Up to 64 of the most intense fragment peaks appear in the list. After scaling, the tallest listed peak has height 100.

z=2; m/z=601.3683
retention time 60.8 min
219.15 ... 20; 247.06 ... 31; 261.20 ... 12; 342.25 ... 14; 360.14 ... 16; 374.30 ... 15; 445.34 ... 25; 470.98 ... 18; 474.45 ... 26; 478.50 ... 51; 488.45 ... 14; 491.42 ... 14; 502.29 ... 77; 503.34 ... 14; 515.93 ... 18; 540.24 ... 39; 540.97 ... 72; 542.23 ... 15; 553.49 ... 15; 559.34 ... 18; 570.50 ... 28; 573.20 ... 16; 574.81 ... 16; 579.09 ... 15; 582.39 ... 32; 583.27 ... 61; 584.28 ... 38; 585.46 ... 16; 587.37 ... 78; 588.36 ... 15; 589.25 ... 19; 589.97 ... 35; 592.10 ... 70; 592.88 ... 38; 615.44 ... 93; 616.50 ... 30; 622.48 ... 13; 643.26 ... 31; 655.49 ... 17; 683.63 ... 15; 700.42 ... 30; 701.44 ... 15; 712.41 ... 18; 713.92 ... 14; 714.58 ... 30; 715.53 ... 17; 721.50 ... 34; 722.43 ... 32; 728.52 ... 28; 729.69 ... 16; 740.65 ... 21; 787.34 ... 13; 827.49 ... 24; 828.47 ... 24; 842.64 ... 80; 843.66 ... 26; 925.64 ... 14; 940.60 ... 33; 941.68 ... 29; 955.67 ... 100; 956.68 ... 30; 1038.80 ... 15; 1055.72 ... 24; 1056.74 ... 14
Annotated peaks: 219.15: a2+, 247.06: b2+, 342.25: b3-H2O+, 360.14: b3+, 445.34: y4+, 478.50: y9++, 502.29: y5+, 503.34: y5+ isotope, 587.37: b5+, 588.36: b5+ isotope, 592.10: prec-H2O++, 615.44: y6+, 616.50: y6+ isotope, 700.42: b6+, 701.44: b6+ isotope, 728.52: y7+, 729.69: y7+ isotope, 842.64: y8+, 843.66: y8+ isotope, 925.64: b9-NH3+, 955.67: y9+, 956.68: y9+ isotope, 1055.72: b10+, 1056.74: b10+ isotope
Match: VFINLIGNAIK [98%]
Backbone bonds with an ion: 7 of 10
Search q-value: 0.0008
Neutral mass: 1200.722 Da
Order not shown by the fragments: V1-F2, N8-I10

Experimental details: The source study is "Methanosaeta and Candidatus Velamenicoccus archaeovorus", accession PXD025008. Protease used: trypsin. Setup: LTQ Orbitrap Velos, CID. Low-resolution MS/MS; allow 0.5 m/z on fragment masses.